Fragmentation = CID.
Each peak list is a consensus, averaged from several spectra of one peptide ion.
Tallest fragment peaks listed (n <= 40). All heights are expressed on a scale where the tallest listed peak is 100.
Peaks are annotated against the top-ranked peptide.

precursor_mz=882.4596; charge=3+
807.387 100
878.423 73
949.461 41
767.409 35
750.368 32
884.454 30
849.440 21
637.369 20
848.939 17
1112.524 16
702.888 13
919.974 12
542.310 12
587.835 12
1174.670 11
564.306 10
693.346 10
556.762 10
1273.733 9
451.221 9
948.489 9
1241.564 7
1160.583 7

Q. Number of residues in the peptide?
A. A total of 24 residues.

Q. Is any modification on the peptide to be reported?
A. No modification to report.

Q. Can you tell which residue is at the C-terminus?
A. It is arginine (R).

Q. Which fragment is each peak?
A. 451.22 (y3) | 564.31 (y4) | 693.35 (y5) | 750.37 (y6) | 807.39 (y7) | 878.42 (y8) | 949.46 (y9) | 1112.52 (y10) | 556.76 (y10^2) | 1241.56 (y11) | 542.31 (b5) | 1174.67 (b11) | 587.84 (b11^2) | 1273.73 (b12) | 637.37 (b12^2) | 702.89 (b13^2) | 767.41 (b14^2) | 848.94 (b15^2) | 884.45 (b16^2) | 919.97 (b17^2) | 948.49 (b18^2) | 849.44 (b15^2 M+1)

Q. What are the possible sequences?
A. EVVLTPTHLAIVMEYAAGGELFER, firm

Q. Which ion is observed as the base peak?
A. The ion y7 accounts for m/z 807.387: the last 7 residues (GGELFER), charge 1+.

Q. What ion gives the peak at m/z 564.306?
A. The peak at m/z 564.306 is the ion y4, which here means the last 4 residues (LFER), charge 1+.

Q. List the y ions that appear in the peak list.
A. y3, y4, y5, y6, y7, y8, y9, y10 and y11.